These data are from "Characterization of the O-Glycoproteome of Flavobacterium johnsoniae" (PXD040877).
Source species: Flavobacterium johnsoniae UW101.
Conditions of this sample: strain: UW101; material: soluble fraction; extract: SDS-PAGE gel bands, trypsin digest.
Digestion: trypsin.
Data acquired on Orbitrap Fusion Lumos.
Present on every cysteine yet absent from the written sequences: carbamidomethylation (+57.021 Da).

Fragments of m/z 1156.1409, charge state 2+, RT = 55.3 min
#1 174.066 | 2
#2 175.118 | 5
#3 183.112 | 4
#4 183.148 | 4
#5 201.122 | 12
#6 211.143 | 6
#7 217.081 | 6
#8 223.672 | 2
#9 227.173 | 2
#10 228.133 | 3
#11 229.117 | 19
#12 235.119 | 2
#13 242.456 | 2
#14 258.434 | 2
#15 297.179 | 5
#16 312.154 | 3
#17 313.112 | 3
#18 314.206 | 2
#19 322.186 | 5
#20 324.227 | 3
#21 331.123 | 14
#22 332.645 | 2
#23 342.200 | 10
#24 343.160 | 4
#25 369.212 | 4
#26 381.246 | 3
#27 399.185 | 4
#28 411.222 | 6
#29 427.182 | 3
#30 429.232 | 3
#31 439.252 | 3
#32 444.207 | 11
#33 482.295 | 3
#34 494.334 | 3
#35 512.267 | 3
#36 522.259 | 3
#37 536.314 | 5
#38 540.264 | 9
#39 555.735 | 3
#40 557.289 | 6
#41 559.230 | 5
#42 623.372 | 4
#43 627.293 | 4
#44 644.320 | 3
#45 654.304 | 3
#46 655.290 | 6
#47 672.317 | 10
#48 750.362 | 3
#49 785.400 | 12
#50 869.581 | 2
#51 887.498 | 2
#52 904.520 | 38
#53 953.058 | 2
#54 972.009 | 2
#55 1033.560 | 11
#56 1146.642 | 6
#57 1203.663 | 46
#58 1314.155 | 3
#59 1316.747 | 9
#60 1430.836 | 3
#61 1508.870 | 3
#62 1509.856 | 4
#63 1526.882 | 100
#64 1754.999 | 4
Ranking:
1. DLISENIPLIGIEPSAILTFR - 0.99
Mods: none
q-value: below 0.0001
Protein match: D-lactate dehydrogenase (Cytochrome) (Fjoh_4811, A5FAF2)
Residues: 798-818
Observed mass: 2310.267 Da
Stretches of unproven order: D1-L2, E5-N6, P8-L9, P14-I17, L18-T19
Interpreted peaks: 1526.882 = y_14, 1203.663 = y_11, 904.520 = y_8, 229.117 = b_2, 331.123 = int. SEN, 201.122 = a_2, 785.400 = b_7, 444.207 = int. ISEN, 1033.560 = y_9, 672.317 = b_6, 342.200 = b_3, 1316.747 = y_12, 540.264 = b_5-H2O, 217.081 = int. SE, 411.222 = b_4-H2O, 655.290 = b_6-NH3, 1146.642 = y_10, 211.143 = int. IP, 536.314 = y_4, 322.186 = y_2, 175.118 = y_1, 623.372 = int. PLIGIE, 183.148 = int. IP-CO, 1509.856 = y_14-NH3, 369.212 = int. PSAI, 1508.870 = y_14-H2O, 324.227 = int. IPL, 313.112 = int. SEN-H2O, 429.232 = b_4, 654.304 = b_6-H2O, 494.334 = int. PLIGI, 482.295 = int. PSAIL, 228.133 = int. NI, 381.246 = int. PLIG, 644.320 = a_6, 887.498 = y_8-NH3, 314.206 = a_3, 227.173 = int. LI